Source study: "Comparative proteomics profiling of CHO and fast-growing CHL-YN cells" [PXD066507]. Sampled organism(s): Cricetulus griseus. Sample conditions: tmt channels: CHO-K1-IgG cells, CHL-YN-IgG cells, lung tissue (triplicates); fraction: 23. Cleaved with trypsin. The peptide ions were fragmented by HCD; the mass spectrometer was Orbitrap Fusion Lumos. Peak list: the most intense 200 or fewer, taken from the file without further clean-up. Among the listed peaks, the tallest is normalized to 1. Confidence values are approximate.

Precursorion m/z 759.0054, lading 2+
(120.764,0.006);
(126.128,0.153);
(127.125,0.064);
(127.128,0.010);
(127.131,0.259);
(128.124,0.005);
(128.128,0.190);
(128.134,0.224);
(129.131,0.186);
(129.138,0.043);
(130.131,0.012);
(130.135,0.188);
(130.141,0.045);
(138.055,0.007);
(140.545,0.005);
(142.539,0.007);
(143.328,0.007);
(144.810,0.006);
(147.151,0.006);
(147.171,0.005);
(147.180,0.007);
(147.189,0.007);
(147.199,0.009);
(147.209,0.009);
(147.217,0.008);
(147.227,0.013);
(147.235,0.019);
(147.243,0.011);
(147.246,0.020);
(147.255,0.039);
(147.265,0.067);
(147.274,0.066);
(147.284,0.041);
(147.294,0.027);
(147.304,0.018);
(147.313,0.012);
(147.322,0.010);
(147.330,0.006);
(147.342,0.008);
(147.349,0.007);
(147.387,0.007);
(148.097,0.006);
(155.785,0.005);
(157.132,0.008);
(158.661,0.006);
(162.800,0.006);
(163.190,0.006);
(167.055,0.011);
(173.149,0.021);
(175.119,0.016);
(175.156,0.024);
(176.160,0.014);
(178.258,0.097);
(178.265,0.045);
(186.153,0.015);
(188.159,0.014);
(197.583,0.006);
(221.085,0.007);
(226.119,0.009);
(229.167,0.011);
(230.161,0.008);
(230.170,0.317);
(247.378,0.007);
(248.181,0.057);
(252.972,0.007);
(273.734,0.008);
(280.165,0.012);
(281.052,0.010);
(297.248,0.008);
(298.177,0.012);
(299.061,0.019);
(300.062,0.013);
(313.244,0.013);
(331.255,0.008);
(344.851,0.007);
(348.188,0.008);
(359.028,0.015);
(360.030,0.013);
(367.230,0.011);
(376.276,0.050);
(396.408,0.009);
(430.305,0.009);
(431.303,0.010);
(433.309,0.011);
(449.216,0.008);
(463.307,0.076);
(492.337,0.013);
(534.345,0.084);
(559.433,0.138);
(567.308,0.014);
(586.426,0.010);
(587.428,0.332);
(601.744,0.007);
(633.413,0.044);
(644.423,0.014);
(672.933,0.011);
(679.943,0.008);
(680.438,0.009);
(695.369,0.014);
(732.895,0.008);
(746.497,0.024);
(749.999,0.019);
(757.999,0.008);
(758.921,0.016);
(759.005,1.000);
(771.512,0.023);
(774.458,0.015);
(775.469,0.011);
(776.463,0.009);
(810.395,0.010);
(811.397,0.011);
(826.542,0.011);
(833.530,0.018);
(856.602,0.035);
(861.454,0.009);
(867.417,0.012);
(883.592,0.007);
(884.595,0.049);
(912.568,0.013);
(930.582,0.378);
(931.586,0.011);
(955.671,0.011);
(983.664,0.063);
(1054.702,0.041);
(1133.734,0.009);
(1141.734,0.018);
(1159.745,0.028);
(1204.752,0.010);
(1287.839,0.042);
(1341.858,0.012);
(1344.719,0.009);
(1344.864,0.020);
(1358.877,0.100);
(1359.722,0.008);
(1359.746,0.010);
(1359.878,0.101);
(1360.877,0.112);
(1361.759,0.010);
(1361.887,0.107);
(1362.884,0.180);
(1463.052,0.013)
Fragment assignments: 376.276 y1, 463.307 y2, 534.345 y3, 633.413 y4, 746.497 y5, 833.530 y6, 930.582 y7, 587.428 b1, 771.512 b3, 884.595 b4, 983.664 b5, 492.337 b5++, 1054.702 b6, 1141.734 b7, 912.568 y7-H2O, 559.433 a1, 856.602 a4, 955.671 a5, 749.999 precursor-H2O++, 759.005 precursor++, 280.165 internal-PSL-H2O, 298.177 internal-PSL, 230.170 cleaved tag, 126.128 reporter, 127.125 reporter, 127.128 reporter, 127.131 reporter, 128.124 reporter, 128.128 reporter, 128.134 reporter, 129.131 reporter, 129.138 reporter, 130.131 reporter, 130.135 reporter, 130.141 reporter, 931.586 y7 M+1
Peptide call: [TMT6plex]-K[TMT6plex]PSLVASK[TMT6plex] (confident, 99%)
Mods: a TMT 6/10/11-plex tag on the N-terminus, a TMT 6/10/11-plex tag on K1 and a TMT 6/10/11-plex tag on K8
Formula: C61[13C]12H128N13[15N]3O17
Precursor mass error: +0.4 ppm
Bonds covered: 7 of 7
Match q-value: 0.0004
Measured neutral mass: 1515.996 Da
Order taken from the database: none